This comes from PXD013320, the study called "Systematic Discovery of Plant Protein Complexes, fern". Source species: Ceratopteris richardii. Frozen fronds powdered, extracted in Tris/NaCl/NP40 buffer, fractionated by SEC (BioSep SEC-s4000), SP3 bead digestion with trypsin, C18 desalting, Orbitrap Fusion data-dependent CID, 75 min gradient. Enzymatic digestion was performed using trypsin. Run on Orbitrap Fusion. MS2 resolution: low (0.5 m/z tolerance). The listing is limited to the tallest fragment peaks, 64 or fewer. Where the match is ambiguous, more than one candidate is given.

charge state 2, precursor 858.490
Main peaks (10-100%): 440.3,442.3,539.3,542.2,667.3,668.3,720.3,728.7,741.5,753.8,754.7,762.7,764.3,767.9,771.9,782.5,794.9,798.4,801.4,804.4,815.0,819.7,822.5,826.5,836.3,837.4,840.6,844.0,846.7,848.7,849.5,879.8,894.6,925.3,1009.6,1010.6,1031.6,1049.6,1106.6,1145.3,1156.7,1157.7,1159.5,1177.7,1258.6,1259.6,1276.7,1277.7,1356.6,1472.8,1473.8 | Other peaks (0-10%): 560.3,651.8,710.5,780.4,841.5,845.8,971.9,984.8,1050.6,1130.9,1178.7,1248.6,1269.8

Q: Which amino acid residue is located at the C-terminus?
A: Lysine (K)

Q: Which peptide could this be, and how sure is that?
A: FLVSIFDGGIGAVPVPK
Assignment confidence: 99%

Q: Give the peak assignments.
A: 1276.7 -> b13+ | 1472.8 -> b15+ | 1156.7 -> y12+ | 440.3 -> y4+ | 1473.8 -> b15+ 13C | 667.3 -> y7+ | 1258.6 -> b13-H2O+ | 1157.7 -> y12+ 13C | 1277.7 -> b13+ 13C | 539.3 -> y5+ | 1049.6 -> b10+ | 1031.6 -> b10-H2O+ | 822.5 -> b7+ | 1009.6 -> y11+ | 894.6 -> y10+ | 849.5 -> precursor-H2O++ | 1177.7 -> b12+ | 1259.6 -> b13-H2O+ 13C | 1356.6 -> y14+ | 1010.6 -> y11+ 13C | 668.3 -> y7+ 13C | 1106.6 -> b11+ | 804.4 -> b7-H2O+ | 728.7 -> y15++ | 837.4 -> y9+ | 1178.7 -> b12+ 13C | 1269.8 -> y13+ | 780.4 -> y8+ | 1050.6 -> b10+ 13C | 560.3 -> b5+

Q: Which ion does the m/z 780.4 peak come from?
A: m/z 780.4 is labelled y8+, which refers to the last 8 residues (IGAVPVPK), charge 1+.

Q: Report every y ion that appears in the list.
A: y4, y5, y7, y8, y9, y10, y11, y12, y13, y14 and y15.

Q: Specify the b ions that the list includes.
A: b5, b7, b10, b11, b12, b13 and b15.

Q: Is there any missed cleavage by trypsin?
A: The peptide contains none.